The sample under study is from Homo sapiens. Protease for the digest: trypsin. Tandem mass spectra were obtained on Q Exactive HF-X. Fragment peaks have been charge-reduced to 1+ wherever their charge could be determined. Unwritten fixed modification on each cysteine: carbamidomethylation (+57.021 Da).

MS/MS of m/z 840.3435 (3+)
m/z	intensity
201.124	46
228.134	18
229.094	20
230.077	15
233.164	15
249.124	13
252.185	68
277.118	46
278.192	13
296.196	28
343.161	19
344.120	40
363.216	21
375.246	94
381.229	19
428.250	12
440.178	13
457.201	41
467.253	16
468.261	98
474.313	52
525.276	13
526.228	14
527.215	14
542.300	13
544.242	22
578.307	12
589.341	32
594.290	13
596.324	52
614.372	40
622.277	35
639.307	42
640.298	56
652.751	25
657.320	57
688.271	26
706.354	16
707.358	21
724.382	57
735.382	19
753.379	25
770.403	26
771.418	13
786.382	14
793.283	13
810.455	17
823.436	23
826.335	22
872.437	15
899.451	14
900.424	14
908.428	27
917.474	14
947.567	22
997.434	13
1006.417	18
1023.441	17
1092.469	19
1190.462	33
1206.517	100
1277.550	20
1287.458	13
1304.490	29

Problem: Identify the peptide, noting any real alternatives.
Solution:
  LSLNNDIFEANS(+79.97)DS(+79.97)DQQSETK(+4.03) [99%]

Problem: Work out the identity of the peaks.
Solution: 252.185 is y2, 381.229 is y3, 468.261 is y4, 596.324 is y5, 724.382 is y6, 1006.417 is y8, 201.124 is b2, 428.250 is b4, 542.300 is b5, 657.320 is b6, 770.403 is b7, 917.474 is b8, 363.216 is y3-H2O, 578.307 is y5-H2O, 706.354 is y6-H2O, 707.358 is y6-NH3, 908.428 is y8-H3PO4, 1023.441 is y9-H3PO4, 1190.462 is y10-H3PO4, 1304.490 is y11-H3PO4, 652.751 is y11-H3PO4²⁺, 688.271 is y12-H3PO4²⁺, 826.335 is y14-H3PO4²⁺, 296.196 is b3-H2O, 525.276 is b5-NH3, 639.307 is b6-H2O, 640.298 is b6-NH3, 753.379 is b7-NH3, 899.451 is b8-H2O, 228.134 is int(LN), 229.094 is int(NN), 230.077 is int(ND), 249.124 is int(FE-CO), 277.118 is int(FE), 343.161 is int(NDI), 344.120 is int(NND)